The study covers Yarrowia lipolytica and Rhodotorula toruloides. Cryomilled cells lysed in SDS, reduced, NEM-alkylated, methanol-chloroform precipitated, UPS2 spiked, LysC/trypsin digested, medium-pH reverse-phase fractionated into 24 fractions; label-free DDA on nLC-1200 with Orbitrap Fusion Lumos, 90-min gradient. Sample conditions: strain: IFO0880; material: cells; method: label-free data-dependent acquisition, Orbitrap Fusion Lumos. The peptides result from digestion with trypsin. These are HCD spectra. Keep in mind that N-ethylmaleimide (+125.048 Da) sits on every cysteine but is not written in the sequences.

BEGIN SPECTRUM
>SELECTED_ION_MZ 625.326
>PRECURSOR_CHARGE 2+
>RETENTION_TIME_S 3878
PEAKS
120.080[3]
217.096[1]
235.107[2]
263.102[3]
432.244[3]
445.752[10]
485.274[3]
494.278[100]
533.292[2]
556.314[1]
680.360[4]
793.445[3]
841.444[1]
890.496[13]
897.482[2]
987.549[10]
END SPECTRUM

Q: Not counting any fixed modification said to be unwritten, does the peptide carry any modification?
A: Modifications to report: none.

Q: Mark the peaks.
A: y4 (432.244); y5 +T (533.292); y6 +F (680.360); y7 +L (793.445); y8 +P (890.496); y8++ (445.752); y9 +P (987.549); y9++ (494.278); b2 +FD (263.102); y9-H2O++ (485.274); a2 (235.107); int PPLFT (556.314); immonium F (120.080)

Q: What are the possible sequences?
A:
#1 FDPPLFTPSTK 0.99

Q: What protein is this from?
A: Phosphoribosylaminoimidazole-succinocarboxamide synthase (RHTO0S_01e16710g, A0A061ALI8, Rhodotorula toruloides), residues 154 to 164; number of other genes with the same peptide: 1.

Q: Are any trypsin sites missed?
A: No site was missed.

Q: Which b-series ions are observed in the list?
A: b2.